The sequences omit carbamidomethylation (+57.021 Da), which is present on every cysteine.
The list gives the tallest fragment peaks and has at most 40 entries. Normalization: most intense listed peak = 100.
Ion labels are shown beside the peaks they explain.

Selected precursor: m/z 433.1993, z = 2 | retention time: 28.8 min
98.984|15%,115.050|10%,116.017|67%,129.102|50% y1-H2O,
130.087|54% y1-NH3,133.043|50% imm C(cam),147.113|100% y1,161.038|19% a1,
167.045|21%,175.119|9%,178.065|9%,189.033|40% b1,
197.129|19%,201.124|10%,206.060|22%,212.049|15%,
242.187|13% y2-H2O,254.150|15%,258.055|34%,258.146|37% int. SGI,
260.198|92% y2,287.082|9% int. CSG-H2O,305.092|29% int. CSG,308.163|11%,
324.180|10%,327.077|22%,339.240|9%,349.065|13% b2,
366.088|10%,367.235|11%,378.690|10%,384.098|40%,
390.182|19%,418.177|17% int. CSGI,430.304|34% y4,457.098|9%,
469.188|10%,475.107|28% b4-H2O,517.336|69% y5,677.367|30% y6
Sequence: [Formyl]-CCSGILK
Estimated probability: 0.90
PTMs: formylation on the N-terminus | Elemental formula: C34H60N10O12S2 | Calculated mass: 864.3834 Da | Matched intensity: 63% | Bond coverage: 5 of 6 | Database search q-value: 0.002 | Source protein: Bromodomain-containing protein 4 (BRD4, O60885) | Position in protein: 356-362

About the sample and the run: Organism of origin: Homo sapiens. Sample details: strain: HEK293T; material: Myc-BRD4 immunoprecipitate gel band; genotype: overexpression of Myc-BRD4. Cleavage enzyme: trypsin. Note that the data were acquired on Orbitrap Fusion Lumos with HCD fragmentation.